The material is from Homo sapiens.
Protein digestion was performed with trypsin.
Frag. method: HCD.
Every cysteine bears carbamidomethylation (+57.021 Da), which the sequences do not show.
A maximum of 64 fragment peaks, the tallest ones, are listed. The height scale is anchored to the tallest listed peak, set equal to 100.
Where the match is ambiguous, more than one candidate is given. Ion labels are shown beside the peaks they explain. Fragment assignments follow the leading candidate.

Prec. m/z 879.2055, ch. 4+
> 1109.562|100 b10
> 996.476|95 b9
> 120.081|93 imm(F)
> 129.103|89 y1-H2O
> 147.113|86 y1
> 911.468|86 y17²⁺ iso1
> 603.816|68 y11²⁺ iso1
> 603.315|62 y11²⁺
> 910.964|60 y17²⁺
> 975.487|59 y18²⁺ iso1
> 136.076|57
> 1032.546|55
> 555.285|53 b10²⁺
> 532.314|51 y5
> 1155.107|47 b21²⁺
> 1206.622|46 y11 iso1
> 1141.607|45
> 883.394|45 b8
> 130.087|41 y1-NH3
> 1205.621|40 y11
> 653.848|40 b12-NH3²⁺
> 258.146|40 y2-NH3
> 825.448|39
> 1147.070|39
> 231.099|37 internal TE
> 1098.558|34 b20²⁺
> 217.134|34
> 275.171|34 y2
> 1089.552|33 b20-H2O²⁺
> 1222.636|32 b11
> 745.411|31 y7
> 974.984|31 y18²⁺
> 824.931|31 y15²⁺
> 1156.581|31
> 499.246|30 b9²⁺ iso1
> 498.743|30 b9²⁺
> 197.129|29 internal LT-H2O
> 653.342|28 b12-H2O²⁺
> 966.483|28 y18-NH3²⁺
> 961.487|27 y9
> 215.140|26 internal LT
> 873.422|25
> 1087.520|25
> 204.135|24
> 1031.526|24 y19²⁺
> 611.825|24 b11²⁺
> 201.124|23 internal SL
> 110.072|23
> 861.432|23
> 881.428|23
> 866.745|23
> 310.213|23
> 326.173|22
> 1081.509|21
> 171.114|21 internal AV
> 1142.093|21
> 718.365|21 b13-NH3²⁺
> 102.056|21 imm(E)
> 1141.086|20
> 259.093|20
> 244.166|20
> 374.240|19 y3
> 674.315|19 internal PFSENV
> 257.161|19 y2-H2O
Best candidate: (ac)-ASNPERGEILLTELQGDSRSLPFSENVSAVQK, confident
Bond coverage: 16 of 31
Source protein: Serine/threonine-protein kinase N2 (PKN2, Q16513)
Position in protein: 2-33
Taxon: Homo sapiens
Order not shown by the fragments: A1-E8, T12-E13, G16-D17, S18-S20, P22-F23, S24-E25, N26-V27, S28-A29